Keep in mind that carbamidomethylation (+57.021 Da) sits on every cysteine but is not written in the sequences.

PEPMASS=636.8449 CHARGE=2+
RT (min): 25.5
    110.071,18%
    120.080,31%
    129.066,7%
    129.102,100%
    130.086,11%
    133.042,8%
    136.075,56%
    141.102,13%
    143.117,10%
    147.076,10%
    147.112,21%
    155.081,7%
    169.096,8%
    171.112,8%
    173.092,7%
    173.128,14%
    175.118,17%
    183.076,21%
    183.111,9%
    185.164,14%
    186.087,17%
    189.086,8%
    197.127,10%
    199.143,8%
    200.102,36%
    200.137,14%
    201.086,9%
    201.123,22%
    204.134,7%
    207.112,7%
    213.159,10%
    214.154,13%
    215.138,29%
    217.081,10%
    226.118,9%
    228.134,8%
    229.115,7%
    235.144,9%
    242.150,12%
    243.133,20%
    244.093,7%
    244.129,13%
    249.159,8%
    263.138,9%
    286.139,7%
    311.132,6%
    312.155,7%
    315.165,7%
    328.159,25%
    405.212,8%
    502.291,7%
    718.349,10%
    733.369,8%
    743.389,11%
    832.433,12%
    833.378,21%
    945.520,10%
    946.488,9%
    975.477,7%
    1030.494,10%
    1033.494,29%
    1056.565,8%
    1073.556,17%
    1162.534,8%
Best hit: AQQIVDATDKLA
Match probability: 0.80
Precursor neutral mass: 1271.675 Da
Interpreted peaks:
183.076 b2-NH3
200.102 b2
311.132 b3-NH3
328.159 b3
733.369 y7
832.433 y8
945.520 y9

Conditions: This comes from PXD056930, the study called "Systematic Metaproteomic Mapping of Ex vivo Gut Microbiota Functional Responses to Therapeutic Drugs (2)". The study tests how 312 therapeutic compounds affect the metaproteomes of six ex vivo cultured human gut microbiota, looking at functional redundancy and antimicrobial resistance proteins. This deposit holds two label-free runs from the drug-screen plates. Recorded for this sample: organism: human gut metagenome; material: feces (ex vivo cultured gut microbiota). The enzyme used for digestion was trypsin. The instrument in this experiment was Orbitrap Exploris 480; ions were fragmented by HCD.